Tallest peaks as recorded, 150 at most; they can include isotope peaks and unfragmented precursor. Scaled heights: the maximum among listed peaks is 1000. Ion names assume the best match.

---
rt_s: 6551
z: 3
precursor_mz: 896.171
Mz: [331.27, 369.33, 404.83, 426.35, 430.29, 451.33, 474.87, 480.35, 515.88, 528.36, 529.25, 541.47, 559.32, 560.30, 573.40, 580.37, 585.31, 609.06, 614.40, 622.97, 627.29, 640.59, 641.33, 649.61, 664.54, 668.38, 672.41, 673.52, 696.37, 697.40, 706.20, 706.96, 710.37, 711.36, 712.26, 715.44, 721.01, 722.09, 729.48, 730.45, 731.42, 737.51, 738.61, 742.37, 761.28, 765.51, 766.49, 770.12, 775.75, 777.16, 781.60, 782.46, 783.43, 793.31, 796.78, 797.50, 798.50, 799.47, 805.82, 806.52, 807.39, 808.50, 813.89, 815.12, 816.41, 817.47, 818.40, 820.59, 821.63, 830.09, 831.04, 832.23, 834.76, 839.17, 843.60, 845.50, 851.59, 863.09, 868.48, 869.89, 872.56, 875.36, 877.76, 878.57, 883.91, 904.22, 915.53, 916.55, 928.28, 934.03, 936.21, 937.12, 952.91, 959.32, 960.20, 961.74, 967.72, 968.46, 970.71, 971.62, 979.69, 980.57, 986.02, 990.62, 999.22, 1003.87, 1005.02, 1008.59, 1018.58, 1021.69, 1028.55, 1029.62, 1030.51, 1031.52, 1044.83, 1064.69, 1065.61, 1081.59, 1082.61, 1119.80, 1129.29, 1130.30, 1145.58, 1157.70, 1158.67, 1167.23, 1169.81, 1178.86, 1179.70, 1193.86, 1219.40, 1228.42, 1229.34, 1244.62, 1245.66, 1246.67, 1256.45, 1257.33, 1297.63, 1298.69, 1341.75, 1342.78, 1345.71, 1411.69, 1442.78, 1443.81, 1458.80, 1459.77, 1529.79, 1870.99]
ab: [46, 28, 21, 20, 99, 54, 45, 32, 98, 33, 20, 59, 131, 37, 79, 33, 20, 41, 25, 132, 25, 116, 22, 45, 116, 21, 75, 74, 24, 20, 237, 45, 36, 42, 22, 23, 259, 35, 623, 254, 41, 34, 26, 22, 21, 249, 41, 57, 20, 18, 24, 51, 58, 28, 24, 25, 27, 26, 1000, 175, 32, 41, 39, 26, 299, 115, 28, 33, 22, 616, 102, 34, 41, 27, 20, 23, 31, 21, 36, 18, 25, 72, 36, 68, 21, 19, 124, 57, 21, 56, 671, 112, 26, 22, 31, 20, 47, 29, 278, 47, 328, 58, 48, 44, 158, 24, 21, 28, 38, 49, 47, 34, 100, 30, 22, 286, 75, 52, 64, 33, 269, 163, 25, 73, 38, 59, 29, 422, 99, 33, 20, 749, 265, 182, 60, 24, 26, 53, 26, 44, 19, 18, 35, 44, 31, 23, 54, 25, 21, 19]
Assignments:
1228.42: b18++
936.21: b12++
729.48: y7+
830.09: b10++
1178.86: b17++
979.69: b13++
816.41: y8+
1064.69: b15++
970.71: b13-H2O++
1129.29: b16++
721.01: b8-H2O++
730.45: y7+ iso1
765.51: b9++
1244.62: b6+
999.22: b14-H2O++
622.97: b6++
559.32: y5+
915.53: y9+
664.54: b7-H2O++
817.47: y8+ iso1
1030.51: b4+
430.29: y4+
515.88: b4++
672.41: y6+
1157.70: y11+
1245.66: b6+ iso1
916.55: y9+ iso1
1458.80: b8+
1028.55: y10+
331.27: y3+
711.36: y7-H2O+
808.50: b2+
1158.67: y11+ iso1
560.30: y5+ iso1
1345.71: b7+
737.51: b1+
1029.62: y10+ iso1
1442.78: y14+
1031.52: b4+ iso1
1145.58: b5+
1459.77: b8+ iso1
1443.81: y14+ iso1
712.26: y7-H2O+ iso1
1529.79: b9+
1870.99: b12+
1341.75: y13+
1342.78: y13+ iso1
Best hit: [+304.2071]-K[+304.2071]AC[+47.9847]ADVTLAELVSGLEVVGR
Reliability: 90%
Modified residues: a TMTpro tag on the N-terminus, a TMTpro tag on K1 and trioxidation on C3; Chemical formula: C103[13C]14H202N26[15N]4O38S; Monoisotopic mass: 2685.4868 Da; Backbone bonds with an ion: 17 of 19; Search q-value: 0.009; Protein match: Guanine nucleotide-binding protein G(I)/G(S)/G(T) subunit beta-3 (GNB3, P16520); Protein positions: 23-42; Order not fixed by the main ion series: C3-A4, G19-R20

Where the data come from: The specimen is from Homo sapiens. Experimental condition: material: retina (macular punch inferior to fovea); mixed in multiplex: post-mortem interval 12 h and 18 h, 7 donors; fraction: high pH fraction 30% acetonitrile. The protease here was trypsin. Run on Orbitrap Eclipse, fragmented with CID. Low-resolution MS/MS; allow 0.5 m/z on fragment masses.